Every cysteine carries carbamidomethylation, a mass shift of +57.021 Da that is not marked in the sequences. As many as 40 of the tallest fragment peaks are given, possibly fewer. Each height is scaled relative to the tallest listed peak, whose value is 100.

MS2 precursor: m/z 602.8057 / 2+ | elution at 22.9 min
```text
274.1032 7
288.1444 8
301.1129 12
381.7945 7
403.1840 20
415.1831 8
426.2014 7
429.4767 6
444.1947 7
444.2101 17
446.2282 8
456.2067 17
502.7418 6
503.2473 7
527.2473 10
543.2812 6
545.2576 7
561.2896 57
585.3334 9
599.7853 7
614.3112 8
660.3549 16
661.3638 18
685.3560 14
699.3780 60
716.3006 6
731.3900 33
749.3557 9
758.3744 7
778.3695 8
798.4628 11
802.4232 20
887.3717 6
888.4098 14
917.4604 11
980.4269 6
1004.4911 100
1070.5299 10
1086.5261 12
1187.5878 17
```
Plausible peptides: {"SISDAAVKGEEV": 0.99}
Modified residues: none
Chemical formula: C50H85N13O21
Calculated monoisotopic mass: 1203.5983 Da
Share of listed intensity explained: 55%
Protein match: DNA-binding protein HU (CCNA_02416, A0A0H3CAE3)
Taxon: Caulobacter vibrioides
Neutral mass: 1203.597 Da
Cleavage: one end was not made by the enzyme
Peaks accounted for: 274.1032 -> internal SDA, 403.1840 -> b4, 415.1831 -> y4-H2O, 444.2101 -> internal KGEE, 456.2067 -> b5-H2O, 502.7418 -> y10^2, 503.2473 -> y10^2 13C, 527.2473 -> b6-H2O, 543.2812 -> y5-H2O, 545.2576 -> b6, 561.2896 -> y5, 660.3549 -> y6, 731.3900 -> y7, 802.4232 -> y8, 917.4604 -> y9, 1004.4911 -> y10

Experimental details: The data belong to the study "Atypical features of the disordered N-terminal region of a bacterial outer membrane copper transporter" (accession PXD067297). The sample is from Caulobacter vibrioides NA1000. Conditions of this sample: strain: NA1000; medium: PYE. The proteins underwent trypsin digestion. Data acquired on timsTOF Pro.